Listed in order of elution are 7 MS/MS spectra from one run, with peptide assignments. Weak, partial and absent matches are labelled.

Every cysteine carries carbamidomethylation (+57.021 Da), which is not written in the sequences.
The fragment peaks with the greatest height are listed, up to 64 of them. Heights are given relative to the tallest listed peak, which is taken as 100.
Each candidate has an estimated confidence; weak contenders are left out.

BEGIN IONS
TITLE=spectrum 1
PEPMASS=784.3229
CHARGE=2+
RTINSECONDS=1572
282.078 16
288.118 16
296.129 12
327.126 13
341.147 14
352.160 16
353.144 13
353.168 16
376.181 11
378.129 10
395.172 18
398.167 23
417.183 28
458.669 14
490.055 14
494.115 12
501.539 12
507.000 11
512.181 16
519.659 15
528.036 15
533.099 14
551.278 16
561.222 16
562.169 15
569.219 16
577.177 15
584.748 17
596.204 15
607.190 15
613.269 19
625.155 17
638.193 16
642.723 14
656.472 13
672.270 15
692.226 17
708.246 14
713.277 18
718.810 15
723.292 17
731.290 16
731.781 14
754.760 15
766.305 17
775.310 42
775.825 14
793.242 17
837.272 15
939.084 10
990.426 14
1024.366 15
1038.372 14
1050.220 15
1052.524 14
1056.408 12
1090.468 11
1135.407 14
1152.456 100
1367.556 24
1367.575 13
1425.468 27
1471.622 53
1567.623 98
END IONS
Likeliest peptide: EAGGTPGENMTM(ox)DNK (30%); EAGGTPGENM(ox)TMDNK (30%)
The site of the modification is ambiguous.
Fragment annotation (top candidate): {"y3": 376.181, "y10": 1152.456, "y13": 1367.556, "y9-NH3": 1038.372, "b5-H2O": 398.167, "prec-H2O++": 775.310}

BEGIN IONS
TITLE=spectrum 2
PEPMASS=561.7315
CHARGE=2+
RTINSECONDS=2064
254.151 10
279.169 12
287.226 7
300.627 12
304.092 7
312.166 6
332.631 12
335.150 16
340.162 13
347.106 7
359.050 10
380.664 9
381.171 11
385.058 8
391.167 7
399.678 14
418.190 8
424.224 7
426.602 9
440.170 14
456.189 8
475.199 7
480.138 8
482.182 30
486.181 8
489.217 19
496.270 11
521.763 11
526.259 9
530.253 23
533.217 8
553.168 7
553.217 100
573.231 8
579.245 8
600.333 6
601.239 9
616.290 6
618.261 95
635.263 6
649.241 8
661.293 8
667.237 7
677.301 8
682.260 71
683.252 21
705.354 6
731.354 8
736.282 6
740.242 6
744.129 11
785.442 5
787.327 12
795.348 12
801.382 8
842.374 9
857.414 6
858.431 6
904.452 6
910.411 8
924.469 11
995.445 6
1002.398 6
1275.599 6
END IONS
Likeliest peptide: (pyro)-QSELEAM(ox)CR (99%)
Chemical formula: C43H71N13O18S2; Calculated mass: 1121.4481 Da; Share of listed intensity explained: 40%; Cleavages seen: 5 of 8; Protein match: Phosphoenolpyruvate carboxylase (ppc, Q8X743)
Fragment annotation: {"y2": 335.150, "y3": 482.182, "y4": 553.217, "y5": 682.260, "y6": 795.348, "y5-CH4SO": 618.261, "y5-H2O++": 332.631}

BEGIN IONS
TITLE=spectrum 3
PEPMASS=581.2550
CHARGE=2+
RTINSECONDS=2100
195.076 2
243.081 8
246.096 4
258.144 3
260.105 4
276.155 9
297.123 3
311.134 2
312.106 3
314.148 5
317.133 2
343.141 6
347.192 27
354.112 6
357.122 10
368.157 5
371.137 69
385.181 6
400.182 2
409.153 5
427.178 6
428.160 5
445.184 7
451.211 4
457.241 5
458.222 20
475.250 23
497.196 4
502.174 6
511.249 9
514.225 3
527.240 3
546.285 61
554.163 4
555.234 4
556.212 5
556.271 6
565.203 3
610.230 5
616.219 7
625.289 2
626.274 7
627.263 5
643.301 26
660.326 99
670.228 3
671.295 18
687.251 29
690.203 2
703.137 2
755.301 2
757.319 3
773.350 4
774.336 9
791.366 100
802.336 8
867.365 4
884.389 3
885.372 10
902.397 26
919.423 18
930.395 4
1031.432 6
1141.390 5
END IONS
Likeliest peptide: (pyro)-QMQMNAQAEK (99%)
Chemical formula: C46H76N14O17S2; Calculated mass: 1160.4954 Da; Share of listed intensity explained: 77%; Cleavages seen: 7 of 9; Protein match: Outer membrane protein assembly factor BamD (bamD, P0AC04)
Fragment annotation: {"y2": 276.155, "y3": 347.192, "y4": 475.250, "y5": 546.285, "y6": 660.326, "y7": 791.366, "y8": 919.423, "b2": 243.081, "b3": 371.137, "b4": 502.174, "b5": 616.219, "b6": 687.251, "y2-H2O": 258.144, "y4-H2O": 457.241, "y4-NH3": 458.222, "y6-NH3": 643.301, "y7-H2O": 773.350, "y7-NH3": 774.336, "y8-NH3": 902.397, "y8-H2O++": 451.211, "b3-NH3": 354.112, "b6-NH3": 670.228, "a3": 343.141, "internal MQ": 260.105, "internal NAQA": 385.181, "internal AQAE": 400.182, "internal QMNA": 445.184}

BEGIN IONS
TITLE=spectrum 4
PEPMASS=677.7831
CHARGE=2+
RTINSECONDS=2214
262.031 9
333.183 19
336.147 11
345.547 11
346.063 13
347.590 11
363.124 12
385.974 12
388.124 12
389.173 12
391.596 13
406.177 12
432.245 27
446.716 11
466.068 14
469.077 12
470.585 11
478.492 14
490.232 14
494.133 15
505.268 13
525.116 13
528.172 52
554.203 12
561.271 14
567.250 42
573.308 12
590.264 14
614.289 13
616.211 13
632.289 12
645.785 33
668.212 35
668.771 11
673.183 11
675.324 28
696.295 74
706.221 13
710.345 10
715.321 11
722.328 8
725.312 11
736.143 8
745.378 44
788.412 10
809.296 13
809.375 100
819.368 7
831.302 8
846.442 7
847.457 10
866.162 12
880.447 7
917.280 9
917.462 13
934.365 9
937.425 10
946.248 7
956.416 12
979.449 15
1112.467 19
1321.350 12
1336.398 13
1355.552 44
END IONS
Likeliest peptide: (pyro)-QAESM(ox)LESM(ox)ASR (90%)
Chemical formula: C52H87N15O23S2; Calculated mass: 1353.5541 Da; Share of listed intensity explained: 34%; Cleavages seen: 5 of 11; Protein match: Protein YciE (yciE, P21363)
Fragment annotation: {"y3": 333.183, "y5": 567.250, "y6": 696.295, "y7": 809.375, "y8": 956.416, "y6-CH4SO": 632.289, "y7-CH4SO": 745.378, "y9-CH4SO": 979.449, "b5-H2O": 528.172, "prec-H2O++": 668.771}

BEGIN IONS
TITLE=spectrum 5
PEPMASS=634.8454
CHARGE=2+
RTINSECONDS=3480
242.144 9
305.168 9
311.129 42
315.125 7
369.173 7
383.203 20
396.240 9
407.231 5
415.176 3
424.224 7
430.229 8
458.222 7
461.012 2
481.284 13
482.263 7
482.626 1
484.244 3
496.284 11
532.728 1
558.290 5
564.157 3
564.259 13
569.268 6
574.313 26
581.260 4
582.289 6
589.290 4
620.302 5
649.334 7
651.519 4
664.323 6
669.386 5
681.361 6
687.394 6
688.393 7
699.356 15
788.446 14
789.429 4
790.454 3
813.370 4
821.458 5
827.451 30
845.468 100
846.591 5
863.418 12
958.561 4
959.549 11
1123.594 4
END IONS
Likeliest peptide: (pyro)-QAQIGTIDAQIK (90%)
Chemical formula: C55H93N15O19; Calculated mass: 1267.6772 Da; Share of listed intensity explained: 51%; Cleavages seen: 5 of 11; Protein match: Macrolide export protein MacA (macA, P64176)
Fragment annotation: {"y5": 574.313, "y6": 687.394, "y7": 788.446, "y8": 845.468, "y9": 958.561, "b3": 311.129, "b4": 424.224, "b6": 582.289, "y6-H2O": 669.386, "y8-H2O": 827.451, "b9-H2O": 863.418}

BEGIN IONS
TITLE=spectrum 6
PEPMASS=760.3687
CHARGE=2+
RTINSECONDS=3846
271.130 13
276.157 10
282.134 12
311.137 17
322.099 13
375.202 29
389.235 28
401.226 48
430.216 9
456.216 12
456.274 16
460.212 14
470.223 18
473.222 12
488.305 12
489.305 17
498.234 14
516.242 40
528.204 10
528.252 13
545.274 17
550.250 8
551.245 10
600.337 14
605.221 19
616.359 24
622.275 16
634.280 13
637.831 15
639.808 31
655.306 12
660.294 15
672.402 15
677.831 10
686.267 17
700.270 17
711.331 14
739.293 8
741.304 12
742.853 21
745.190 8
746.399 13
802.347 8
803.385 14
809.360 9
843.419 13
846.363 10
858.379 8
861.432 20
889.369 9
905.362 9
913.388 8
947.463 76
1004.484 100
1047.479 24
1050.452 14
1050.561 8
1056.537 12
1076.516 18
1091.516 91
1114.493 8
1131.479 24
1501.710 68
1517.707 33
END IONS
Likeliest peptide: (pyro)-QLGFSGSDEQVLEK (99%)
Chemical formula: C66H102N16O25; Calculated mass: 1518.7202 Da; Share of listed intensity explained: 34%; Cleavages seen: 8 of 13; Protein match: N-succinylarginine dihydrolase (astB, Q7ADE7)
Fragment annotation: {"y2": 276.157, "y3": 389.235, "y4": 488.305, "y5": 616.359, "y8": 947.463, "y9": 1004.484, "y10": 1091.516, "b5": 516.242, "b7": 660.294, "b11": 1131.479, "b5-H2O": 498.234}

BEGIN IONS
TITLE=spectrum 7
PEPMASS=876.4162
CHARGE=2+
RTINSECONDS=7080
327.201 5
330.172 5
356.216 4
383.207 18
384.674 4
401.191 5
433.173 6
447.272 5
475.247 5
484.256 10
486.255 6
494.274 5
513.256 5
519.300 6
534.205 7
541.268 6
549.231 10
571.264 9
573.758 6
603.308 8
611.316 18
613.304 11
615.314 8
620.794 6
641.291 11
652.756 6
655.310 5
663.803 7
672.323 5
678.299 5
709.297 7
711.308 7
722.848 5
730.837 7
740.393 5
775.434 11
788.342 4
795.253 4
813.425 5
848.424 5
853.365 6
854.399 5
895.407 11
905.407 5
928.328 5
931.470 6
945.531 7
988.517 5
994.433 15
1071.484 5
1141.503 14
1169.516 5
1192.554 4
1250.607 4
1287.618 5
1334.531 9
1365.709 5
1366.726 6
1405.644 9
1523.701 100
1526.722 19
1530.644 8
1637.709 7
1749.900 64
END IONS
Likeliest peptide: LDPWVFM(ox)FSAGYRF (90%)
Chemical formula: C86H114N18O20S; Calculated mass: 1750.8177 Da; Share of listed intensity explained: 33%; Cleavages seen: 6 of 13; Protein match: Outer membrane protein W (ompW, P0A915)
Fragment annotation: {"y5": 613.304, "y8": 994.433, "y9": 1141.503, "y9++": 571.264, "y10++": 620.794, "y12": 1523.701, "b5": 611.316, "b7": 905.407, "b10-H2O": 1192.554, "internal PWV": 383.207}

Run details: Species of origin: Escherichia coli. Proteins were cut into peptides with trypsin. Acquisition instrument: timsTOF Pro.